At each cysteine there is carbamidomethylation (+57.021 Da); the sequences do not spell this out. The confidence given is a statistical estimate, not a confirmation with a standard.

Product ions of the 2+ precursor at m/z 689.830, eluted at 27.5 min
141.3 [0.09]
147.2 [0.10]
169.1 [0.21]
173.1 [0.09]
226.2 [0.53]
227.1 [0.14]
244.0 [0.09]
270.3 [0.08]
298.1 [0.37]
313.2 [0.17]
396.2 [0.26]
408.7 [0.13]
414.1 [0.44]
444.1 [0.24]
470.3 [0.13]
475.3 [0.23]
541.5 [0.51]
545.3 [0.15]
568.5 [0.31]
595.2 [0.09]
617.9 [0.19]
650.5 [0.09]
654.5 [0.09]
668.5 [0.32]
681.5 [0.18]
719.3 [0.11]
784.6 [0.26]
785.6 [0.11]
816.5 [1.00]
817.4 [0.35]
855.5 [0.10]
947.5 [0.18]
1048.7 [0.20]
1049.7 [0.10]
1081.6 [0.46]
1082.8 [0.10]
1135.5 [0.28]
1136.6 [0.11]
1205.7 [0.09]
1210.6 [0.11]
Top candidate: [Carbamyl]-TVSTMPEDKAEK
Certainty: probable
Close rivals: -
PTMs: carbamylation on the N-terminus; Chemical formula: C56H95N15O23S; Monoisotopic mass: 1377.6446 Da; Intensity explained: 52%; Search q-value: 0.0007; Precursor neutral mass: 1377.645 Da
Peak labels:
ion	m/z
y7	816.5
b2-H2O	226.2
b4-H2O	414.1
y7 iso1	817.4
y10++	568.5
y10	1135.5
y4	475.3
y9	1048.7
y11++	617.9
y8	947.5
b3-H2O	313.2
b5-H2O	545.3
y7++	408.7
y10 iso1	1136.6
y1	147.2
y9 iso1	1049.7
b2	244.0

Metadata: In terms of species, the sample is from Methylorubrum extorquens PA1. Sample conditions: strain: PA1; material: bacterial cells. Proteolysis: trypsin. For these measurements the instrument was Orbitrap Fusion and fragmentation was done by HCD. The fragment scans are low resolution (about ±0.5 m/z).